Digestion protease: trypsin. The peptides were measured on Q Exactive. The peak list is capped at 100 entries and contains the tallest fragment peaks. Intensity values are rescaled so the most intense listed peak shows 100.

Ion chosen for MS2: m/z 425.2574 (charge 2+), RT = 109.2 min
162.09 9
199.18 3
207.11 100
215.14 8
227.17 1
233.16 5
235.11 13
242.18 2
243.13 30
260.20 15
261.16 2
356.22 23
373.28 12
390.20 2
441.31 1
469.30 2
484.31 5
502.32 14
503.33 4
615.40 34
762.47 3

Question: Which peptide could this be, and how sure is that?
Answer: SFIEILK
Probability correct: 0.99
Runners-up: n/a

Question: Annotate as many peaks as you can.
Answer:
mz,ion
199.18,int(IL-CO)
207.11,a2
215.14,int(IE-CO)
227.17,int(IL)
233.16,int(FI-CO)
235.11,b2
242.18,y2-H2O
243.13,int(IE)
260.20,y2
261.16,int(FI)
356.22,int(IEI)
373.28,y3
390.20,int(FIE)
469.30,int(IEIL)
484.31,y4-H2O
502.32,y4
615.40,y5
762.47,y6

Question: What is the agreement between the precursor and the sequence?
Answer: By calculation the m/z is 425.2577, which means an error of -0.6 ppm.